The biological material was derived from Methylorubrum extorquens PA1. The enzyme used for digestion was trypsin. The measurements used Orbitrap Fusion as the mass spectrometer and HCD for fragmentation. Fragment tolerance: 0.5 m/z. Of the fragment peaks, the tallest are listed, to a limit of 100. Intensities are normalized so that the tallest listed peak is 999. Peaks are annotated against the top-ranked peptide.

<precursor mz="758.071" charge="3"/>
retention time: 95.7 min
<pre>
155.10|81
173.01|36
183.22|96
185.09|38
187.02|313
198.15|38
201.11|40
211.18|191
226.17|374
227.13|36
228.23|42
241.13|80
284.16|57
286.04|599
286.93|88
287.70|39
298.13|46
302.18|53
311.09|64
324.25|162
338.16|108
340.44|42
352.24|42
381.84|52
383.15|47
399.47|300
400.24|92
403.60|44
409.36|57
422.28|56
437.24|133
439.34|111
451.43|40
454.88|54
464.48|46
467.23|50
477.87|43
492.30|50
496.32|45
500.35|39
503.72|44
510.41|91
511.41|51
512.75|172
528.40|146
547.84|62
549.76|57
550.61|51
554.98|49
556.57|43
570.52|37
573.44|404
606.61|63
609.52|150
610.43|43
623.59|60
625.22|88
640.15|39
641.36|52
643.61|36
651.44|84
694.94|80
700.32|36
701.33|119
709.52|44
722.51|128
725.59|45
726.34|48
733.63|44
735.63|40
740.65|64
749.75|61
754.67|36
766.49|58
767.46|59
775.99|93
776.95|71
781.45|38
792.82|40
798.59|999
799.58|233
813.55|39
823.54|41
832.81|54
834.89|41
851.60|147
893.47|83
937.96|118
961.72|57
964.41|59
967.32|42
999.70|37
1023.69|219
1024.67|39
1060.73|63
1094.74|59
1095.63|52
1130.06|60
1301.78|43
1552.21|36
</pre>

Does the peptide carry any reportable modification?
No, none to report.

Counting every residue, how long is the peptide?
22 residues in total.

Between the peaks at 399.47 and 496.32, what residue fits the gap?
The gap is 96.85, which matches proline (P), residue mass 97.05.

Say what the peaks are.
187.02 is b2+ | 286.04 is b3+ | 399.47 is b4+ | 496.32 is b5+ | 512.75 is y10++ | 573.44 is y5+ | 609.52 is b6+ | 610.43 is b6+ isotope | 625.22 is b12++ | 701.33 is y7+ | 722.51 is b7+ | 775.99 is y15++ | 798.59 is y8+ | 799.58 is y8+ isotope | 937.96 is y18++ | 1023.69 is y10+ | 1024.67 is y10+ isotope | 1094.74 is y11+

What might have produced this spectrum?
{"DAVLPILPETEAPQPGAPGPFR": "high, 99%"}

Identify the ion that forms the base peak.
You are looking at y8+ at m/z 798.59, which corresponds to the last 8 residues (PGAPGPFR), charge 1+.